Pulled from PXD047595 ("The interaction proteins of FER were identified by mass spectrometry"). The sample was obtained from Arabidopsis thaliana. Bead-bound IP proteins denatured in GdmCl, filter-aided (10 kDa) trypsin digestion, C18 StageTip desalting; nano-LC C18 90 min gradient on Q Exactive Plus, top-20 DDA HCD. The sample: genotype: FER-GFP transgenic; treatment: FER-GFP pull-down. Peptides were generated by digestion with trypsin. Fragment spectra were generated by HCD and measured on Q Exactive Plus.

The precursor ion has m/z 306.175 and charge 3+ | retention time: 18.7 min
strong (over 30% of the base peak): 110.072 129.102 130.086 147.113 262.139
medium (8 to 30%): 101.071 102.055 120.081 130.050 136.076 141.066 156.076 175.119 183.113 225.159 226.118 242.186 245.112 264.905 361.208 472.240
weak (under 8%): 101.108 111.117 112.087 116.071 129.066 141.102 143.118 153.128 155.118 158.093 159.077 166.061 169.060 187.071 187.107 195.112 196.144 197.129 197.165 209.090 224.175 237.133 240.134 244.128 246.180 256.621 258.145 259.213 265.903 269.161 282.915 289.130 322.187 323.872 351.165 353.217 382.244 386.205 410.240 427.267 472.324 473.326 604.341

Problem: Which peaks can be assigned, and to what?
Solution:
147.113  y1
262.139  y2
361.208  y3
242.186  b2
427.267  b4
129.102  y1-H2O
130.086  y1-NH3
244.128  y2-H2O
245.112  y2-NH3
472.240  y4-H2O
224.175  b2-H2O
225.159  b2-NH3
353.217  b3-NH3
410.240  b4-NH3
101.108  a1
101.071  Imm-Q
102.055  Imm-E

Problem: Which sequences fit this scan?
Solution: KLQGEVDK [99%]

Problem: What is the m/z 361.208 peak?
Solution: That peak, m/z 361.208, is y3: the last 3 residues (VDK), charge 1+.

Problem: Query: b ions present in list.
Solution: b2 and b4.